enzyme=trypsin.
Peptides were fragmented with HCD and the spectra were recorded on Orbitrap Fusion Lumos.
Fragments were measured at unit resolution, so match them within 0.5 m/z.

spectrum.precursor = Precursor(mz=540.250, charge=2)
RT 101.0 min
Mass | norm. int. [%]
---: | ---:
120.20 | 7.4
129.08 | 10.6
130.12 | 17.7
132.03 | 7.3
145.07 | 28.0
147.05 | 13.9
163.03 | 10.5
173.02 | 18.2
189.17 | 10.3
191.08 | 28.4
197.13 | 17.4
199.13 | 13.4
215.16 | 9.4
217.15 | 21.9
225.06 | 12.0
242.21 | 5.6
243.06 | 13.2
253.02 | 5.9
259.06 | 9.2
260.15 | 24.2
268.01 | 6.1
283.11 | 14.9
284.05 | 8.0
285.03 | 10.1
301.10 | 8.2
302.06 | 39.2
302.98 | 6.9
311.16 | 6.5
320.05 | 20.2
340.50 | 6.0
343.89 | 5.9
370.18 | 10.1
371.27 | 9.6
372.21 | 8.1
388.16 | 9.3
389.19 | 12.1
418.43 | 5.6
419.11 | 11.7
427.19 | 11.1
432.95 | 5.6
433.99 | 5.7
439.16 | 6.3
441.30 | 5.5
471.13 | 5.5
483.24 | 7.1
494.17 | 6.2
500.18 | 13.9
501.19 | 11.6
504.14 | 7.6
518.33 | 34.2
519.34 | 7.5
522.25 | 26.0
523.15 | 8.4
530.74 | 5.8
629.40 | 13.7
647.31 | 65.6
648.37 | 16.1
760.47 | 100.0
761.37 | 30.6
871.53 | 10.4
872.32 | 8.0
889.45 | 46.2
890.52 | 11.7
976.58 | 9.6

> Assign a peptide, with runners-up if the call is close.
CSELEEELK, 0.99

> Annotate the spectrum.
129.08 is y1-H2O, 130.12 is y1-NH3, 147.05 is y1, 163.03 is a2, 173.02 is b2-H2O, 191.08 is b2, 242.21 is y2-H2O, 260.15 is y2, 302.06 is b3-H2O, 320.05 is b3, 389.19 is y3, 518.33 is y4, 519.34 is y4 13C, 647.31 is y5, 648.37 is y5 13C, 760.47 is y6, 761.37 is y6 13C, 889.45 is y7, 890.52 is y7 13C, 976.58 is y8

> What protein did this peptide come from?
Tropomyosin alpha-3 chain (TPM3, P06753), residues 191 to 199.

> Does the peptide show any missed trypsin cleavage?
Missed cleavages: none.

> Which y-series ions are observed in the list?
y1, y2, y3, y4, y5, y6, y7 and y8.